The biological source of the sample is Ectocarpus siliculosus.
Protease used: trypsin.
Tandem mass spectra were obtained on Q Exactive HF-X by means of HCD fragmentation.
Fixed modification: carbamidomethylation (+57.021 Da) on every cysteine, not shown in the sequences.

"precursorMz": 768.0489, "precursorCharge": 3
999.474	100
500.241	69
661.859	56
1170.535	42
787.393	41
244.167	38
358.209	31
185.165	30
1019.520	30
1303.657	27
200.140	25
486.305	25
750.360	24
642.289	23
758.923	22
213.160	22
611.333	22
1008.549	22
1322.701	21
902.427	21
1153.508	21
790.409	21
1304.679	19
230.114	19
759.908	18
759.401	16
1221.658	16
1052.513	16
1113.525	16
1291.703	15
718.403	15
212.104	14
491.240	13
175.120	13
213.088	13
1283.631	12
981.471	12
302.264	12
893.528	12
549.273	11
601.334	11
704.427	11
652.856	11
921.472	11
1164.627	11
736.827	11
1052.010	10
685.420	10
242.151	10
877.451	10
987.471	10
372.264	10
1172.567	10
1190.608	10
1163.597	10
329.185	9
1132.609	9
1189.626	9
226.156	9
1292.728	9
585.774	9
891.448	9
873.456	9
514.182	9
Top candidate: AKEGYLQTQIGNPDGEDKPNK
P(correct): 95%
Other contenders: AKEGYLQTQIGNPDGEDKNPK - 5%
Two adjacent residues could be the other way round.
Calculated monoisotopic mass: 2301.1237 Da
Mass error: +0.5 ppm
Intensity explained: 57%
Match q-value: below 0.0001
Protein: fructose-bisphosphate aldolase (Esi_0138_0072, D7FJY2)
Organism: Ectocarpus siliculosus
Neutral mass: 2301.125 Da
Interpreted peaks for the leading candidate:
200.140  b2
212.104  internal NP
213.088  internal PD
226.156  internal KP
230.114  internal QT
242.151  internal LQ
329.185  b3
358.209  y3
486.305  y4
491.240  y9-H2O 2+
500.241  y9 2+
514.182  internal PDGED
549.273  b5
585.774  y11 2+
601.334  y5
787.393  y7
790.409  b7
873.456  b8-H2O
877.451  y16 2+
891.448  b8
902.427  y8
981.471  y9-H2O
987.471  y18 2+
999.474  y9
1019.520  b9
1052.010  y19 2+
1052.513  y19 2+ iso1
1113.525  y10
1132.609  b10
1153.508  y11-NH3
1170.535  y11
1189.626  b11
1283.631  y12
1303.657  b12